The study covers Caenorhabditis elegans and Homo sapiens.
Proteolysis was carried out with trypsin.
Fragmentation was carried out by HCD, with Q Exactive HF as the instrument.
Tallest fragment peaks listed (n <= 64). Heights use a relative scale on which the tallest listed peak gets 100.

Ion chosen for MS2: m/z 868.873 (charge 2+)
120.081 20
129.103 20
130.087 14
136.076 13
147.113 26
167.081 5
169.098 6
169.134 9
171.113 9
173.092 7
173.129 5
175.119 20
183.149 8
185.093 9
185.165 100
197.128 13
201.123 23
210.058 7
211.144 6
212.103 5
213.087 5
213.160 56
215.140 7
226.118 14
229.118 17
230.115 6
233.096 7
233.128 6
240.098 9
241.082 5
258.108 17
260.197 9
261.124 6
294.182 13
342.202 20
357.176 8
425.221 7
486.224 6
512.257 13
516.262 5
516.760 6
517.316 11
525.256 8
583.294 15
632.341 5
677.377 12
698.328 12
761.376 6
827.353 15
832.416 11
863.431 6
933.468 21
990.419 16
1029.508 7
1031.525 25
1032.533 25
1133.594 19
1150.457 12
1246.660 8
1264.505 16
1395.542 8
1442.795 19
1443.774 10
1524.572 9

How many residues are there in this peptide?
14 residues in total.

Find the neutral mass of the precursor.
Neutral mass = 2 × (m/z − 1.00728) = 1735.731 Da.

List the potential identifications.
* LVEMNC(cam)YEDASMFK, 99%

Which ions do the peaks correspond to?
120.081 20 imm. F
129.103 20 y1-H2O
130.087 14 y1-NH3
136.076 13 imm. Y
147.113 26 y1
167.081 5 none
169.098 6 none
169.134 9 none
171.113 9 none
173.092 7 none
173.129 5 none
175.119 20 none
183.149 8 none
185.093 9 none
185.165 100 a2
197.128 13 none
201.123 23 internal-VE-CO
210.058 7 none
211.144 6 none
212.103 5 none
213.087 5 none
213.160 56 b2
215.140 7 none
226.118 14 none
229.118 17 internal-VE
230.115 6 none
233.096 7 none
233.128 6 none
240.098 9 none
241.082 5 none
258.108 17 none
260.197 9 none
261.124 6 none
294.182 13 y2
342.202 20 b3
357.176 8 none
425.221 7 y3
486.224 6 none
512.257 13 y4
516.262 5 none
516.760 6 none
517.316 11 none
525.256 8 none
583.294 15 y5
632.341 5 none
677.377 12 none
698.328 12 y6
761.376 6 none
827.353 15 y7
832.416 11 none
863.431 6 none
933.468 21 none
990.419 16 y8
1029.508 7 none
1031.525 25 none
1032.533 25 none
1133.594 19 none
1150.457 12 y9
1246.660 8 none
1264.505 16 y10
1395.542 8 y11
1442.795 19 none
1443.774 10 none
1524.572 9 y12

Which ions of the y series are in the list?
y1, y2, y3, y4, y5, y6, y7, y8, y9, y10, y11 and y12.